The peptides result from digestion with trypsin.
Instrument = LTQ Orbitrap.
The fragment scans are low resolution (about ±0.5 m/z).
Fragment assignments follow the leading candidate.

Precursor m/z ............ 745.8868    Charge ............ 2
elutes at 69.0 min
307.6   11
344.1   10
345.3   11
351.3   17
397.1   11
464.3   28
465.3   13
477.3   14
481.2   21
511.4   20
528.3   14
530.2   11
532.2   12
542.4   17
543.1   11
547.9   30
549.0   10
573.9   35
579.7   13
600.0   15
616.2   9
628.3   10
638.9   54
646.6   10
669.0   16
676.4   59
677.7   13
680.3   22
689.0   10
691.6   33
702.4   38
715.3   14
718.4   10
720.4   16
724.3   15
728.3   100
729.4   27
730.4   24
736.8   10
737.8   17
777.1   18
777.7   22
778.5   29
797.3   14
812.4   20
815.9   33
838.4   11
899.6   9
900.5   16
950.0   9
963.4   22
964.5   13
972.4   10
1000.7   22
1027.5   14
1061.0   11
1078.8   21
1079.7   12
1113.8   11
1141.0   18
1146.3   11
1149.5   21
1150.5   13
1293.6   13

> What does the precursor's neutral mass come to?
Taking the proton mass 1.00728 off the m/z and then multiplying by 2 gives 1489.759 Da.

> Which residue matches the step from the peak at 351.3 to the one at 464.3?
Gap: 113.0 | Match: leucine or isoleucine (L/I) | Residue mass: 113.1

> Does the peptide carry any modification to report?
Yes (a heavy SILAC label on R14).

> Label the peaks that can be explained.
y3 (351.3), y4 (464.3), y6 (676.4), y8 (963.4), y10 (1149.5), b6 (528.3), b10 (1027.5), b8-H2O (797.3), b13-NH3 (1293.6), precursor-H2O²⁺ (736.8), y8 iso1 (964.5), y10 iso1 (1150.5)

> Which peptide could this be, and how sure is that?
1. GVGQADWTPDLGLR[Label:13C(6)] (99%)

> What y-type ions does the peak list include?
y3, y4, y6, y8 and y10.